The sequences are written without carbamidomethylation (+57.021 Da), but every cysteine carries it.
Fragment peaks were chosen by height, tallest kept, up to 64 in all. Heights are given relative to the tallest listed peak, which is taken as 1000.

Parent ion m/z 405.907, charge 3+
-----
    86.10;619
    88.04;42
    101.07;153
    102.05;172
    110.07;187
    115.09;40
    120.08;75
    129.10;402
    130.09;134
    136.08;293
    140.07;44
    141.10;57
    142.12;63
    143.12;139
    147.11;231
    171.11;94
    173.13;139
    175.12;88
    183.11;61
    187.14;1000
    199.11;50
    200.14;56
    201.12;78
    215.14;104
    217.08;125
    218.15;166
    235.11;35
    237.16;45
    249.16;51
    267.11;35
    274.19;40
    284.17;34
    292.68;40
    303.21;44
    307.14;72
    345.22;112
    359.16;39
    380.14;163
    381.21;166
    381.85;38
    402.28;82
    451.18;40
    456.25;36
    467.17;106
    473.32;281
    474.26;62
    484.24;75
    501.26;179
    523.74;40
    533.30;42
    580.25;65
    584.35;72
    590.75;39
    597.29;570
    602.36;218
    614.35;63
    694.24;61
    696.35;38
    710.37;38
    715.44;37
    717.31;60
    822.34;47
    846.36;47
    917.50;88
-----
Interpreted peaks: y(1) +K 147.11; y(2) +R 303.21; y(3) +V 402.28; y(4) +A 473.32; y(4) 2+ 237.16; y(5) +E 602.36; y(6) +L 715.44; y(8) +SD 917.50; b(2) +KA 200.14; b(5) +VSD 501.26; b(6) +L 614.35; y(1)-H2O 129.10; y(1)-NH3 130.09; y(5)-H2O 584.35; y(5)-H2O 2+ 292.68; b(2)-NH3 183.11; b(3)-H2O 2+ 141.10; b(5)-NH3 484.24; imm(L/I) 86.10; imm(D) 88.04; imm(E) 102.05
Likeliest peptide: KAVSDLEAVRK 99%
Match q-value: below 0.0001
From protein: Endoplasmic reticulum transmembrane protein (MEDL_29477, A0A8S3S1G2)
Observed mass: 1214.699 Da

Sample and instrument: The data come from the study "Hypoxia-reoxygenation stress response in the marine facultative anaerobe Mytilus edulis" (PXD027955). The sample analysed here came from Mytilus edulis. Sample conditions: material: digestive gland mitochondria; extract: phosphoprotein enrichment; treatment: hypoxia-reoxygenation (10 min anoxia, 15 min reoxygenation). Digestion enzyme: trypsin. Instrument = Q Exactive.